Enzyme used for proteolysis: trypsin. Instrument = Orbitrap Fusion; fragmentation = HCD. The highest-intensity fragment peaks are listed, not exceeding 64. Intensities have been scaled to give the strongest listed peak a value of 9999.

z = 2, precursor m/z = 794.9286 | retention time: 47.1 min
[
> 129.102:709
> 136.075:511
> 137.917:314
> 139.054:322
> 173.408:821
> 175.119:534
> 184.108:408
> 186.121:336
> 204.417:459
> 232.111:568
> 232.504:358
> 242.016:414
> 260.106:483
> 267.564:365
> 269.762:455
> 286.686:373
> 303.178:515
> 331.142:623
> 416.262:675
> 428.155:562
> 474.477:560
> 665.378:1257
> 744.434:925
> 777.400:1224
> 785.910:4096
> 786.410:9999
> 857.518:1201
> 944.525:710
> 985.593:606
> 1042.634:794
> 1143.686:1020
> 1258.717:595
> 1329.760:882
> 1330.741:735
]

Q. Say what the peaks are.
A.
m/z 786.410: precursor-17^2
m/z 665.378: y12^2
m/z 857.518: y7
m/z 1143.686: y10
m/z 744.434: y6
m/z 1329.760: y12
m/z 1042.634: y9
m/z 416.262: y3
m/z 331.142: b3
m/z 1258.717: y11
m/z 232.111: a2
m/z 428.155: b4-18
m/z 175.119: y1
m/z 303.178: y2
m/z 260.106: b2

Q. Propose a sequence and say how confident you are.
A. QMADTGKLNTLLQR
Assignment confidence: near certain, 99%
Also possible: none close

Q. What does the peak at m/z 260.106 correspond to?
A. Peak m/z 260.106 -> b2: the first 2 residues (QM), charge 1+.

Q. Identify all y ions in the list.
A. y1, y2, y3, y6, y7, y9, y10, y11 and y12.

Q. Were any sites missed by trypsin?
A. Missed sites: 1, after K7.